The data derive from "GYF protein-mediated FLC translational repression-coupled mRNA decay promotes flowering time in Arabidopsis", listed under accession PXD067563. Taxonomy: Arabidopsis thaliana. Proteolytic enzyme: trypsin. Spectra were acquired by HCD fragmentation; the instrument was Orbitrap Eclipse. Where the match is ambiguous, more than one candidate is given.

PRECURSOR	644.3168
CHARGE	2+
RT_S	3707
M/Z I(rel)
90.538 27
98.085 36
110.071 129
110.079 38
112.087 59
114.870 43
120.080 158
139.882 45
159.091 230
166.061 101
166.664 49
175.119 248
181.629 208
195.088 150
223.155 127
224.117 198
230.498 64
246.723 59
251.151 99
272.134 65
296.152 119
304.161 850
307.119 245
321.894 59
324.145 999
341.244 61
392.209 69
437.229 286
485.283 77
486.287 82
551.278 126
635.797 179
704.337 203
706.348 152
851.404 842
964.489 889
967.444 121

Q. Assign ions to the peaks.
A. 175.119: y1+ +R, 304.161: y2+ +E, 704.337: y5+ +WVD, 851.404: y6+ +F, 964.489: y7+ +I, 551.278: y8++ +H, 324.145: b2+ +WH, 437.229: b3+ +I, 296.152: a2+, 635.797: parent-NH3++, 223.155: internal HI-CO, 251.151: internal HI, 110.071: imm H, 112.087: imm R-NH3, 120.080: imm F, 159.091: imm W

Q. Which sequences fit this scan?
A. WHIFWVDER
ID confidence: near certain